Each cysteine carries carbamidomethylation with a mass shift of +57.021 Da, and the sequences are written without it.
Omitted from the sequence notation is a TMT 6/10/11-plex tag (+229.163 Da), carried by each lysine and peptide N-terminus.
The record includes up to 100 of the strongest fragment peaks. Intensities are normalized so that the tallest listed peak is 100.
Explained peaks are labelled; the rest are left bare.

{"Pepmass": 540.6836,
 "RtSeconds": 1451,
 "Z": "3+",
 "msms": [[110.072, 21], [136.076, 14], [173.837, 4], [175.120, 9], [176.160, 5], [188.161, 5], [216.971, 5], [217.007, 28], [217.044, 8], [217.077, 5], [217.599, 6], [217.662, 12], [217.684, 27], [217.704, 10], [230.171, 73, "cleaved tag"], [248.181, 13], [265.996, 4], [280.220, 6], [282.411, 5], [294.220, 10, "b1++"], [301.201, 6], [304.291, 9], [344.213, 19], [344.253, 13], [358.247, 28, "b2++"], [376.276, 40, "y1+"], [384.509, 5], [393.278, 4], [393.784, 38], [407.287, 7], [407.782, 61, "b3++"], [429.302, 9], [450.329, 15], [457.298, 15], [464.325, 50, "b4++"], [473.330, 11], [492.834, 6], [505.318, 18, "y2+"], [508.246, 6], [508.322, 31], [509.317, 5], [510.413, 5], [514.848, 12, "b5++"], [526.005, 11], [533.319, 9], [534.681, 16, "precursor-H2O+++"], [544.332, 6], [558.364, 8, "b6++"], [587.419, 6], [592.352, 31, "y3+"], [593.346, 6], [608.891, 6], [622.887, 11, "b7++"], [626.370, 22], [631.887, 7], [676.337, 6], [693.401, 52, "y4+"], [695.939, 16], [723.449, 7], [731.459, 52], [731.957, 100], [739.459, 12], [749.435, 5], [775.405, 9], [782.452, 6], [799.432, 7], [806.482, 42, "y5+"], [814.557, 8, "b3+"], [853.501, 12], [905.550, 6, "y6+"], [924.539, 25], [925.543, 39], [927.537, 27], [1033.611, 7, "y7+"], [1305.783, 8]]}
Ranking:
  KQVLTSEK: 0.99
Mods: only the fixed ones | Formula: C64[13C]12H133N14[15N]3O20 | Theoretical neutral mass: 1619.0226 Da | Precursor error: +3.9 ppm | Backbone bonds with an ion: 7 of 7 | Protein match: Complement C3 (C3, P01026) | Organism: Rattus norvegicus | Observed mass: 1619.029 Da | Residues the ladder does not order: none

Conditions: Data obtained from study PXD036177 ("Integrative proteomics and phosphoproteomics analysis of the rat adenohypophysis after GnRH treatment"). organism=Rattus norvegicus. The sample: material: adenohypophysis; multiplexed conditions: negative control and GnRH (gonadorelin) treated. Enzyme used for proteolysis: trypsin. Instrument: Q Exactive HF, HCD.